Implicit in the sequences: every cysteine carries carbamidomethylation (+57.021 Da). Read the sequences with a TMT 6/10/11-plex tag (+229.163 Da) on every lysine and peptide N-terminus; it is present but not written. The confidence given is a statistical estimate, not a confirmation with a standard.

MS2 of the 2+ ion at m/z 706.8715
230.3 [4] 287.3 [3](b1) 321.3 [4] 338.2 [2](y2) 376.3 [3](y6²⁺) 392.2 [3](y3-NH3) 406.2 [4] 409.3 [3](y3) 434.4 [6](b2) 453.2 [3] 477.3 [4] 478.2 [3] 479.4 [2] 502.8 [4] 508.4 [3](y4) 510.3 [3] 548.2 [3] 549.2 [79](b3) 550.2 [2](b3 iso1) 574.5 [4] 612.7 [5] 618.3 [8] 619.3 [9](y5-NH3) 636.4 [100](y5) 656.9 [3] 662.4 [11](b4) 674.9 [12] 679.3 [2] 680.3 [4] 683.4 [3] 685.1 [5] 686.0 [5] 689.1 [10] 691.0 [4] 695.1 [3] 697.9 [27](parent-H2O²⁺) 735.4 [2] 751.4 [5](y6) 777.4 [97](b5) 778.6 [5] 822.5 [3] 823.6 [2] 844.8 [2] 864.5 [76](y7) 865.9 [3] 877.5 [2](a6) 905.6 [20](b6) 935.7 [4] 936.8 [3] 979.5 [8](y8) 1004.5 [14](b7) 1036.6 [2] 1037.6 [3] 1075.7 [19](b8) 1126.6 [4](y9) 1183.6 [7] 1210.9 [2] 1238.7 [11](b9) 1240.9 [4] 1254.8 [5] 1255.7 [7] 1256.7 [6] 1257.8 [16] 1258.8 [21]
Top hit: GFDLDQVAYR
Posterior probability: 0.99
Alternatives: none
Intensity explained: 72% | Bond coverage: 9 of 9 | Protein: ATP-dependent RNA helicase (PAPYR_9667, A0ABQ8UEX4) | Location: 551-560 | Measured neutral mass: 1411.728 Da | Order taken from the database: none

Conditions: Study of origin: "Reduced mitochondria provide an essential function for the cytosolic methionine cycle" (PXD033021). The analysed material came from Paratrimastix pyriformis. Differential centrifugation fractions (9 pellets plus cytosol); SP3 trypsin digestion; TMT10plex labelling; pooled and high-pH reversed-phase fractionated into 8 fractions; nanoLC on 50 cm EASY-Spray column, Orbitrap Fusion SPS-MS3. Sample conditions: material: cells; tmt channels: differential centrifugation subcellular fractions (LOPIT). The digesting enzyme was trypsin. Fragmentation was carried out by CID, with Orbitrap Fusion as the instrument. MS2 resolution: low (0.5 m/z tolerance).